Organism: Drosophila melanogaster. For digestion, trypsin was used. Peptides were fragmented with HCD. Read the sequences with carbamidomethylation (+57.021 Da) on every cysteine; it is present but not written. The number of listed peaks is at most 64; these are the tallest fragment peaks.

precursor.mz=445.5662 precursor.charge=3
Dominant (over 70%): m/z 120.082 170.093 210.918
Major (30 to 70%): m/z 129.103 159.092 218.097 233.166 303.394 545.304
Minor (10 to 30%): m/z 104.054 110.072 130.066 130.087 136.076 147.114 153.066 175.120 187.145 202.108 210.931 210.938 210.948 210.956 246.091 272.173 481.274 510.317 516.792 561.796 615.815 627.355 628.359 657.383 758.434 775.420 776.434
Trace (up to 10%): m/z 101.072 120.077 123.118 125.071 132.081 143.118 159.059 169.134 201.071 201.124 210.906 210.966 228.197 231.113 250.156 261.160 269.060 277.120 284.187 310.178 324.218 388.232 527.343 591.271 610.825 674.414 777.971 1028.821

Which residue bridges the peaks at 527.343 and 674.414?
The observed gap, 147.071, agrees with the residue mass of phenylalanine (F), 147.068.

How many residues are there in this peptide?
The peptide has 11 residues.

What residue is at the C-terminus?
That is arginine (R).

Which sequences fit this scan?
- NMGAWTFVRPR (99%)

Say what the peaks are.
immonium M: 104.054
immonium F: 120.082
immonium W: 159.092
y1+: 175.120
a2+: 218.097
b2+: 246.091
y2+: 272.173
y6++: 388.232
y7++: 481.274
y4-NH3+: 510.317
y8++: 516.792
y4+: 527.343
y9++: 545.304
y10++: 610.825
y5-NH3+: 657.383
y5+: 674.414
y6-NH3+: 758.434